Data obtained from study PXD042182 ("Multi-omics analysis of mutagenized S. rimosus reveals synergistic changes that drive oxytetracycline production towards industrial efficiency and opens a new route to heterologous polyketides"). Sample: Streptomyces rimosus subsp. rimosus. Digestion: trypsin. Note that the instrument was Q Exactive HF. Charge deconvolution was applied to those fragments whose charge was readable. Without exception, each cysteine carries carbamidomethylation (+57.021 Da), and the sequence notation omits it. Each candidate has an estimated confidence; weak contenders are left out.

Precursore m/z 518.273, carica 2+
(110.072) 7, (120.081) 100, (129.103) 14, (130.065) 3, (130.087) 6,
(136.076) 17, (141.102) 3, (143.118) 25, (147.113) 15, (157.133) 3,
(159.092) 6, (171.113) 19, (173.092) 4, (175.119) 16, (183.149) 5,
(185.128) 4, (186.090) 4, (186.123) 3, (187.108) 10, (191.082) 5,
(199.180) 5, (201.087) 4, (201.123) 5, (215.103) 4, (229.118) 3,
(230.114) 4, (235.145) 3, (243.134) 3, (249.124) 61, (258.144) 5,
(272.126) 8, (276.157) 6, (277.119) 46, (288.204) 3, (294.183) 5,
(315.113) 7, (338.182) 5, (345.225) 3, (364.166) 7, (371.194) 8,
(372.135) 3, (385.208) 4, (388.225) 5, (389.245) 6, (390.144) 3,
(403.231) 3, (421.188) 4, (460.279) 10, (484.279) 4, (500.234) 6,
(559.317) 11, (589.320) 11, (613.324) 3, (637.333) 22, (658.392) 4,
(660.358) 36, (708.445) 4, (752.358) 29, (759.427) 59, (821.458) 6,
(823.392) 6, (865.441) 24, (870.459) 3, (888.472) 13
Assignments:
imm. F	120.081
y1-H2O	129.103
y1-NH3	130.087
int(VA-CO)	143.118
y1	147.113
int(AL-CO)	157.133
int(VA)	171.113
int(AE-CO)	173.092
int(AL)	185.128
int(AE)	201.087
int(EV-CO)	201.123
int(EV)	229.118
int(LE)	243.134
a2	249.124
y2-H2O	258.144
int(AEA)	272.126
y2	276.157
b2	277.119
int(VAEA)	371.194
int(AEAL)	385.208
y3	389.245
y4	460.279
y5	589.320
y6	660.358
y7	759.427
y8-H2O	870.459
y8	888.472
Candidate: FEVAEALEK [confident, 99%]
Theoretical neutral mass: 1034.5284 Da
Bond coverage: 8 of 8